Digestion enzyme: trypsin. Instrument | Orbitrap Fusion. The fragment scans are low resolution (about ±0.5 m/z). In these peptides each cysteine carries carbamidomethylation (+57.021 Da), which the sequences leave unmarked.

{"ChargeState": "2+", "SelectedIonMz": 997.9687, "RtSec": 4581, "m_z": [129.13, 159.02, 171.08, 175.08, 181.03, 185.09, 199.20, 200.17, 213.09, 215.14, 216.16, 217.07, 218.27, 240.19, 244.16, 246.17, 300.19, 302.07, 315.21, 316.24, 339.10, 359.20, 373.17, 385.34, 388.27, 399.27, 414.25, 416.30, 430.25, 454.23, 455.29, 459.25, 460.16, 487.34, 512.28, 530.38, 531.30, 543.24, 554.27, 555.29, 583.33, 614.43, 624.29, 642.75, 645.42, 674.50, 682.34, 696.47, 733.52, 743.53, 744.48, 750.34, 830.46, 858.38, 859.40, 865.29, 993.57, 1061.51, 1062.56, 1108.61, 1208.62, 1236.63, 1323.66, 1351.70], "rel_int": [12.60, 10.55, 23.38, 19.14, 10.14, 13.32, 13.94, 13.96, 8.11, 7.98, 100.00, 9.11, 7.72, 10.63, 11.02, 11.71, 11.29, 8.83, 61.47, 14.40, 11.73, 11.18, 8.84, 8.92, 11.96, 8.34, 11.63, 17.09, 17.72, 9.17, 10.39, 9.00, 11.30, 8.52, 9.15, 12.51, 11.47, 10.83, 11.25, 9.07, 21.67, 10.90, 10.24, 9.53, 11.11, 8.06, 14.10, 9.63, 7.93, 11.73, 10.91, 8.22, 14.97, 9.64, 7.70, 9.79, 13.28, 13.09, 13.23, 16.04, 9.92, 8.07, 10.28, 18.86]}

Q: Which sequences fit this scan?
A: LGEDGATDQDYSEAIALAR
Conf.: 0.99

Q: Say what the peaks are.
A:
ion	m/z
b(2)	171.08
y(1)	175.08
y(12)	1351.70
y(4)	430.25
y(10)	1108.61
y(8)	830.46
y(9)	993.57
y(7)	743.53
y(2)	246.17
b(3)	300.19
y(3)	359.20
y(6)	614.43
b(6)	543.24
b(5)-H2O	454.23
y(11)	1236.63